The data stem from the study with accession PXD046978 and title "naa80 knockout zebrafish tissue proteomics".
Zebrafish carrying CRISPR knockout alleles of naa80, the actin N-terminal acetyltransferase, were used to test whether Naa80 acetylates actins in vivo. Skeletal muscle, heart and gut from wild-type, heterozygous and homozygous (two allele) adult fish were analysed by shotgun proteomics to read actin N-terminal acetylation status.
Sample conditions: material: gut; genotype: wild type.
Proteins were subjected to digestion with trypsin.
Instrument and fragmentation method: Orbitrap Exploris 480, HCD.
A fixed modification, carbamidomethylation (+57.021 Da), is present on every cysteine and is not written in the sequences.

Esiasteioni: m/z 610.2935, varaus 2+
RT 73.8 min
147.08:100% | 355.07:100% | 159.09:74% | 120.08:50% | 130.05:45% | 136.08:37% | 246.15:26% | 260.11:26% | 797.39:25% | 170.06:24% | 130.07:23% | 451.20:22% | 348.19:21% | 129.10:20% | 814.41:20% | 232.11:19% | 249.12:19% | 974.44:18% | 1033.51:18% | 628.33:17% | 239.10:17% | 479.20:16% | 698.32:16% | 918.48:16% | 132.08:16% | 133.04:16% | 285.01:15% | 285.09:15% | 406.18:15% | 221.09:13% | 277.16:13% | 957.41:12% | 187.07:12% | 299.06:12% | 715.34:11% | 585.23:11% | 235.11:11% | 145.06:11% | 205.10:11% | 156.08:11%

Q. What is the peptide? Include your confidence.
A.
#1 WDGDKLVCVQ, probability 99%

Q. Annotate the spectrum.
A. 147.08 -> y(1) | 159.09 -> immonium W | 130.05 -> y(1)-NH3 | 246.15 -> y(2) | 260.11 -> int(VC) | 797.39 -> b(7)-NH3 | 814.41 -> b(7) | 232.11 -> int(VC-CO) | 974.44 -> b(8) | 1033.51 -> y(9) | 698.32 -> b(6)-NH3 | 918.48 -> y(8) | 133.04 -> immonium C(cam) | 406.18 -> y(3) | 957.41 -> b(8)-NH3 | 715.34 -> b(6) | 585.23 -> b(5)-NH3

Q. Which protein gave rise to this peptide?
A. Cellular retinol-binding protein type II (rbp2a, Q8UVG6), residues 89 to 98 (other genes whose proteins hold it: 1).

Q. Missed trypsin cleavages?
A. The peptide has 1, after K5.

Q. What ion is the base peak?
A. At m/z 147.08: y(1), corresponding to the last residue (Q), charge 1+.

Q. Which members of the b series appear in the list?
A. b6, b7 and b8.